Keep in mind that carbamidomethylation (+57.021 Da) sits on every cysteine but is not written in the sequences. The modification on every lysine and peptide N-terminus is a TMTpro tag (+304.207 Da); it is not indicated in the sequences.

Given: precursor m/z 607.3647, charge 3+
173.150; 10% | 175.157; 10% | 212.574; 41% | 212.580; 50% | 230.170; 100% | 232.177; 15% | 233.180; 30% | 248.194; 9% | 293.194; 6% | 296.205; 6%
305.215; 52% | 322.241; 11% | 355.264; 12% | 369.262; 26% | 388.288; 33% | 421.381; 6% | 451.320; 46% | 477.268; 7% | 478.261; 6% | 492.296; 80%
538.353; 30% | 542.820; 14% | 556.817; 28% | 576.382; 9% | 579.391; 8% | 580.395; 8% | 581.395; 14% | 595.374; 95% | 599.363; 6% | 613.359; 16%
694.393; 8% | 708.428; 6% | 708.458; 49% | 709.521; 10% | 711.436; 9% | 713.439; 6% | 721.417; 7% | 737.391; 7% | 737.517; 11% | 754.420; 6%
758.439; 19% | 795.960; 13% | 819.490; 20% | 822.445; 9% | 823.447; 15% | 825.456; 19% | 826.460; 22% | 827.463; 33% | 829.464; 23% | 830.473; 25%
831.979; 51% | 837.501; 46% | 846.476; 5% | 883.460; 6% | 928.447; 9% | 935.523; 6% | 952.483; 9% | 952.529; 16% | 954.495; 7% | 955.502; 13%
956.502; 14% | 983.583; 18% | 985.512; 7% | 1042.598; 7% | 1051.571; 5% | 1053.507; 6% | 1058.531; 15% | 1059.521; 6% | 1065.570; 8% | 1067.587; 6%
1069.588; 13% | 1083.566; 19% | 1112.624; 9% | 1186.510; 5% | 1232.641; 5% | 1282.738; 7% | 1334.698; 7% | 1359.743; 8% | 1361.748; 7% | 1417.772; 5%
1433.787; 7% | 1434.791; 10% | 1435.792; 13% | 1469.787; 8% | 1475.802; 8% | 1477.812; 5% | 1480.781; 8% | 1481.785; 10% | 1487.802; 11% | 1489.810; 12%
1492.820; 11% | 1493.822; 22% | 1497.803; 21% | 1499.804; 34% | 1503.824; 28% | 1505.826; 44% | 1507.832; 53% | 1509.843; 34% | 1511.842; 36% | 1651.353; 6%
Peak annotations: 451.320 -> y(1), 538.353 -> y(2), 595.374 -> y(3), 708.458 -> y(4), 837.501 -> y(5), 952.529 -> y(6), 1083.566 -> y(7), 737.517 -> b(1), 369.262 -> b(1)²⁺, 983.583 -> b(3), 492.296 -> b(3)²⁺, 1112.624 -> b(4), 556.817 -> b(4)²⁺, 613.359 -> b(5)²⁺, 1282.738 -> b(6), 819.490 -> y(5)-H2O, 709.521 -> a(1), 305.215 -> cleaved tag
Suggested sequence: KMDELGSK
Confidence: high, 99%
Runners-up: none close
Modified residues: only the fixed ones
Precursor error: +1.5 ppm
Backbone bonds with an ion: 7 of 7
Stretches of unproven order: none

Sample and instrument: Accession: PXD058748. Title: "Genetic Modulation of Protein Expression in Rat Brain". Source species: Rattus norvegicus. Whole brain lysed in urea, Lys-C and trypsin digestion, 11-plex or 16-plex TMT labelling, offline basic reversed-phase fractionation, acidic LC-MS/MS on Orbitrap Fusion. Sample details: material: whole brain. Digestion: trypsin. Mass spectrometer: Orbitrap Fusion. Fragmentation method: HCD.